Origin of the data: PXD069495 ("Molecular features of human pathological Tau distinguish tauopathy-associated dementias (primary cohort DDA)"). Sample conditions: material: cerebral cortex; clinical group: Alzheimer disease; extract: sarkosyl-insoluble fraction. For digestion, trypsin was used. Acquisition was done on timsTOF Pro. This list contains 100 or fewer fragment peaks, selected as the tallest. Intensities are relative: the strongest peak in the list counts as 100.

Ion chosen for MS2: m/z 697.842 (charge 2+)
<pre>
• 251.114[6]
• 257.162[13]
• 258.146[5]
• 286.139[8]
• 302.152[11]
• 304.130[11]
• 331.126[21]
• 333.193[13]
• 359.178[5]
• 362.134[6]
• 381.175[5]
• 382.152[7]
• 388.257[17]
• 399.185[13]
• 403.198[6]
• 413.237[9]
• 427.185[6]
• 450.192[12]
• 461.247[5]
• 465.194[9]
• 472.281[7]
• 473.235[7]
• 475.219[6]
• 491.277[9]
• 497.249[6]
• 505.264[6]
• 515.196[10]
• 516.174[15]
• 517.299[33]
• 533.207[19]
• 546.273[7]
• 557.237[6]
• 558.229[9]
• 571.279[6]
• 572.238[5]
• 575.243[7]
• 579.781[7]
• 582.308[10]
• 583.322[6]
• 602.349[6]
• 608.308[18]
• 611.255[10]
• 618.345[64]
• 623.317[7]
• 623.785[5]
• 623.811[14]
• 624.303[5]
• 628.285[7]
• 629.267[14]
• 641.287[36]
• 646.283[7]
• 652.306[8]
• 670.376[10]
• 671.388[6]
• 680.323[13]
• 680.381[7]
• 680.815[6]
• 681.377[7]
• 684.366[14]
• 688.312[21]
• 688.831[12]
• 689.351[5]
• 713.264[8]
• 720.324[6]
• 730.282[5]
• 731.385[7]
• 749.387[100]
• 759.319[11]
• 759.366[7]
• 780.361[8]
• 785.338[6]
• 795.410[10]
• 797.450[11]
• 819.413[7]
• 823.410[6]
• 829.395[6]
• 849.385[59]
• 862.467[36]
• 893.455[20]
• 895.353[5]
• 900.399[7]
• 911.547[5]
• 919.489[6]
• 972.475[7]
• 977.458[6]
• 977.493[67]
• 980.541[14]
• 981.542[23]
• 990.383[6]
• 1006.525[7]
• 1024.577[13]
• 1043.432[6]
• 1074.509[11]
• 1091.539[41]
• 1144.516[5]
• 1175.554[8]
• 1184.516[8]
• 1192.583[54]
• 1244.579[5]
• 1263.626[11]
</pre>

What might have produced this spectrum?
MATNDLMTELQK
Certainty: high

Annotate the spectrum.
388.257: y3
517.299: y4
618.345: y5
749.387: y6
862.467: y7
977.493: y8
1091.539: y9
546.273: y9(2+)
1192.583: y10
1263.626: y11
304.130: b3
533.207: b5
646.283: b6
257.162: y2-18
258.146: y2-17
731.385: y6-18
1074.509: y9-17
1175.554: y10-17
623.317: y11-18(2+)
623.811: y11-17(2+)
515.196: b5-18
516.174: b5-17
628.285: b6-18
629.267: b6-17
759.319: b7-18
990.383: b9-17
688.831: p-18(2+)
331.126: internal TND
475.219: internal LMTE

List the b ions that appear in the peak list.
b3, b5 and b6.

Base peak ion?
m/z 749.387, ion y6, the last 6 residues (MTELQK), charge 1+.